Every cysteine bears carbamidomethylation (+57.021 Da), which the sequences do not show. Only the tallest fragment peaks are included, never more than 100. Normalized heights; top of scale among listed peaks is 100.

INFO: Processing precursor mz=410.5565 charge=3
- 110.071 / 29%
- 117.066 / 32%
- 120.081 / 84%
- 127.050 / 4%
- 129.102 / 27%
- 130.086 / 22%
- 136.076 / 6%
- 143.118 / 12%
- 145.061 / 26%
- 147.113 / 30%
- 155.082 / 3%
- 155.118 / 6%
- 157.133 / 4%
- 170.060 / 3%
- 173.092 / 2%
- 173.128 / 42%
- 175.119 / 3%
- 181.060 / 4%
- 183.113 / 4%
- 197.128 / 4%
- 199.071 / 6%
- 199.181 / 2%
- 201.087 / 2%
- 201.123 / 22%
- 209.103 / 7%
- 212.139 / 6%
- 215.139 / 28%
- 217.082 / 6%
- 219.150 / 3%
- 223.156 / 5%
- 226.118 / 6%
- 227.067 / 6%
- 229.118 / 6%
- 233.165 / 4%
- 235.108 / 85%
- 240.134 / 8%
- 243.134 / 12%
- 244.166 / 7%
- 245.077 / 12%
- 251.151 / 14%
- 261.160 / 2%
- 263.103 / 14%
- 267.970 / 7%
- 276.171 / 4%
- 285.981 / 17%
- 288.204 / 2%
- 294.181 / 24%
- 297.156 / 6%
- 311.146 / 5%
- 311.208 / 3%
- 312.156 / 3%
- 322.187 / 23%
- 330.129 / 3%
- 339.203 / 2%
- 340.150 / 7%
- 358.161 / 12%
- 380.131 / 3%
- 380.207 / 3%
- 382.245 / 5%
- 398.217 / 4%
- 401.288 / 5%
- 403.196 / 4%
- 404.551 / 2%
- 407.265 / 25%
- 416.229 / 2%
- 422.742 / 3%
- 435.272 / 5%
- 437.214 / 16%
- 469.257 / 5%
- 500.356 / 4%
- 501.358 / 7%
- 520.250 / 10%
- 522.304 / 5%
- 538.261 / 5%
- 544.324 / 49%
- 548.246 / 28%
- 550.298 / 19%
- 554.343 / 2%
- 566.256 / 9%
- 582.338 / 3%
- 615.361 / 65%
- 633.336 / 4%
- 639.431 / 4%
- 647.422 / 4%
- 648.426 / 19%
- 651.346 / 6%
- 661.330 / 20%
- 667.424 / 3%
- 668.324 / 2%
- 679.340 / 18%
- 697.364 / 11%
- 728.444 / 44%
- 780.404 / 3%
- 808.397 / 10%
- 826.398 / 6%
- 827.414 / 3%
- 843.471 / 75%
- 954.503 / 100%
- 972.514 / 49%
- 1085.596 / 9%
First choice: GSLEDLAHLFK - high
Molecular formula: C56H88N14O17 | Theoretical neutral mass: 1228.6452 Da | Share of listed intensity explained: 68% | Cleavages seen: 9 of 10 | Measured neutral mass: 1228.648 Da | Peptide ends: one end was not made by the enzyme
Assignments: 110.07 [imm(H)] | 117.07 [a2] | 120.08 [imm(F)] | 127.05 [b2-H2O] | 129.10 [y1-H2O] | 130.09 [y1-NH3] | 145.06 [b2] | 147.11 [y1] | 173.13 [int(SL-CO)] | 183.11 [int(SL-H2O)] | 201.12 [int(SL)] | 209.10 [int(AH)] | 215.14 [int(LE-CO)] | 217.08 [int(ED-CO)] | 223.16 [int(HL-CO)] | 227.07 [int(ED-H2O)] | 229.12 [int(DL)] | 233.17 [int(LF-CO)] | 240.13 [b3-H2O] | 243.13 [int(LE)] | 245.08 [int(ED)] | 251.15 [int(HL)] | 261.16 [int(LF)] | 276.17 [y2-H2O] | 294.18 [y2] | 322.19 [int(LAH)] | 340.15 [int(LED-H2O)] | 358.16 [int(LED)] | 398.22 [int(HLF)] | 403.20 [b8-H2O++] | 404.55 [precursor-H2O+++] | 407.27 [y3] | 435.27 [int(LAHL)] | 437.21 [int(DLAH)] | 469.26 [int(AHLF)] | 544.32 [y4] | 615.36 [y5] | 668.32 [b7-H2O] | 728.44 [y6] | 843.47 [y7] | 954.50 [y8-H2O] | 972.51 [y8] | 1085.60 [y9]

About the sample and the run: Protease used: trypsin. Analysis was carried out on Orbitrap Exploris 480.